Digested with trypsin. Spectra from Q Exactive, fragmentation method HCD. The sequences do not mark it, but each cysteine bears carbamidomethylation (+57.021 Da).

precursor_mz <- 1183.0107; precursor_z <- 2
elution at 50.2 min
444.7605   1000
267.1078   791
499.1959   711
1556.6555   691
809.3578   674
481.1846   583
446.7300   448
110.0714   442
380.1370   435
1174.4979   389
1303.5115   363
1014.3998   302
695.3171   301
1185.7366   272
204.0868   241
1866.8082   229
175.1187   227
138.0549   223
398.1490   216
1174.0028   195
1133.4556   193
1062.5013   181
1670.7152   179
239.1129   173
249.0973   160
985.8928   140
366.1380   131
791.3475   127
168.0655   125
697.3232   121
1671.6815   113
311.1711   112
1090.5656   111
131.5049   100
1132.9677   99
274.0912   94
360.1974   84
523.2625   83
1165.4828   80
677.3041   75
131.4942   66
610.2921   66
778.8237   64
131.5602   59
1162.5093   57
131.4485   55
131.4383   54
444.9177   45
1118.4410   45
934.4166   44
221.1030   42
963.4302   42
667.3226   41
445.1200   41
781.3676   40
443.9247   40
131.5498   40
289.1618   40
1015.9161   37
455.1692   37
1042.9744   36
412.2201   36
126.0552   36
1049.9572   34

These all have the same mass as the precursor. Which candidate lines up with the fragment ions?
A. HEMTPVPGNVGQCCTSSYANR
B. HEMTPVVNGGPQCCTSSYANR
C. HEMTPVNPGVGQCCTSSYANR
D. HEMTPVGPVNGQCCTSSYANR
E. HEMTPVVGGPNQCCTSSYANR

Answer: C
Matched b and y ions stand at 17 for A, 14 for B, 20 for C, 16 for D and 14 for E.

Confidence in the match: 0.99
Peaks accounted for: y1 = 175.1187 | y2 = 289.1618 | y3 = 360.1974 | y4 = 523.2625 | y5 = 610.2921 | y6 = 697.3232 | y9 = 1118.4410 | y11 = 1303.5115 | y14 = 1556.6555 | y14++ = 778.8237 | y15 = 1670.7152 | y17 = 1866.8082 | y19++ = 1049.9572 | b2 = 267.1078 | b3 = 398.1490 | b4 = 499.1959 | b6 = 695.3171 | b7 = 809.3578 | b9 = 963.4302 | b10 = 1062.5013 | b2-H2O = 249.0973 | b3-H2O = 380.1370 | b4-H2O = 481.1846 | b6-H2O = 677.3041 | b7-H2O = 791.3475 | a2 = 239.1129 | a6 = 667.3226 | a7 = 781.3676 | parent-H2O++ = 1174.0028 | parent-NH3++ = 1174.4979 | internal PVN = 311.1711 | internal TPVN = 412.2201 | Imm-H = 110.0714